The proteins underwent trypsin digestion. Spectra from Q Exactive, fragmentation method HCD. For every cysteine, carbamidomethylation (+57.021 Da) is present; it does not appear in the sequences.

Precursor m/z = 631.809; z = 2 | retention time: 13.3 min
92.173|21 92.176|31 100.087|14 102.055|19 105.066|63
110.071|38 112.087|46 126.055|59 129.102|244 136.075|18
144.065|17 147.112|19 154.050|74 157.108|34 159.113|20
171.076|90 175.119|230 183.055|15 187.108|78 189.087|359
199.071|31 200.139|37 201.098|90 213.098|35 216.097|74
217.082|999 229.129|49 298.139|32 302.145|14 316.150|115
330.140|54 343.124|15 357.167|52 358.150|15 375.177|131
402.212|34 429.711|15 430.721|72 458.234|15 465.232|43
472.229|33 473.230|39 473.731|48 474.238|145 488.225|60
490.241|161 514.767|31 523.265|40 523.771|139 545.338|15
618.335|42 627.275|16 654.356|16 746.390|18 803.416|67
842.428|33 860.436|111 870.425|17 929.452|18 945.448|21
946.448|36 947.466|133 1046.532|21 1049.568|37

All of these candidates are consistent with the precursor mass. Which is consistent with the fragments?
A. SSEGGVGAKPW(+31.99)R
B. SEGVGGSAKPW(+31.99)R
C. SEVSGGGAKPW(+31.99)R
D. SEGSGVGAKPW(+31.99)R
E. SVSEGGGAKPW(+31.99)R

Which one? C, SEVSGGGAKPW(+31.99)R. Matched b and y ions stand at 5 for A, 7 for B, 15 for C, 8 for D and 10 for E.

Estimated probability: 0.90
Ions assigned: 102.055 [immonium E]; 112.087 [immonium R-NH3]; 157.108 [y1-H2O]; 159.113 [internal VS-CO]; 175.119 [y1]; 187.108 [internal VS]; 189.087 [a2]; 199.071 [b2-H2O]; 200.139 [internal AK]; 217.082 [b2]; 298.139 [b3-H2O]; 316.150 [b3]; 375.177 [y2-H2O]; 402.212 [y7 2+]; 430.721 [y8 2+]; 465.232 [y9-H2O 2+]; 472.229 [y3-H2O]; 474.238 [y9 2+]; 490.241 [y3]; 514.767 [y10-H2O 2+]; 523.771 [y10 2+]; 618.335 [y4]; 627.275 [b8-H2O]; 746.390 [y6]; 803.416 [y7]; 860.436 [y8]; 870.425 [b10]; 929.452 [y9-H2O]; 947.466 [y9]; 1046.532 [y10]